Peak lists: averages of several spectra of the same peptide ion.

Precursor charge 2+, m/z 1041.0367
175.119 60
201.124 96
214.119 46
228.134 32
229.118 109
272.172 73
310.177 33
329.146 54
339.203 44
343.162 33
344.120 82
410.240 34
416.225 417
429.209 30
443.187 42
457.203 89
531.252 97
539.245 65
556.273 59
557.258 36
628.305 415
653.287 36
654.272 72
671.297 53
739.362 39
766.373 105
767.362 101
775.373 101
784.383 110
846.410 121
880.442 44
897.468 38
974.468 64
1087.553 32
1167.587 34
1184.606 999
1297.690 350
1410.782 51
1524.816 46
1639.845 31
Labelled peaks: 175.119 y(1) +R, 272.172 y(2) +P, 416.225 y(4) +GS, 531.252 y(5) +N(deam), 628.305 y(6) +P, 775.373 y(7) +F, 846.410 y(8) +A, 974.468 y(9) +Q, 1087.553 y(10) +L, 1184.606 y(11) +P, 1297.690 y(12) +L, 1410.782 y(13) +I, 1524.816 y(14) +N, 1639.845 y(15) +D, 229.118 b(2) +EV, 557.258 b(5) +VND, 671.297 b(6) +N, 784.383 b(7) +I, 897.468 b(8) +L, 1167.587 y(11)-NH3, 310.177 b(3)-H2O, 539.245 b(5)-H2O, 653.287 b(6)-H2O, 654.272 b(6)-NH3, 766.373 b(7)-H2O, 767.362 b(7)-NH3, 880.442 b(8)-NH3, 201.124 a(2), 214.119 VN internal, 228.134 NI internal, 329.146 VND internal, 339.203 PLQ internal, 343.162 DNI internal, 344.120 NDN internal, 410.240 PLQA internal, 443.187 VNDN internal, 457.203 NDNI internal
Peptide call: EVVNDNILPLQAFPN(deam)GSPR 99%
PTMs: deamidation on N15; Molecular formula: C92H145N25O30; Species: Escherichia coli; Residues the ladder does not order: E1-V2, V3-N4, G16-S17

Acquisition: The sample was sourced from Escherichia coli. Fragmentation type: HCD.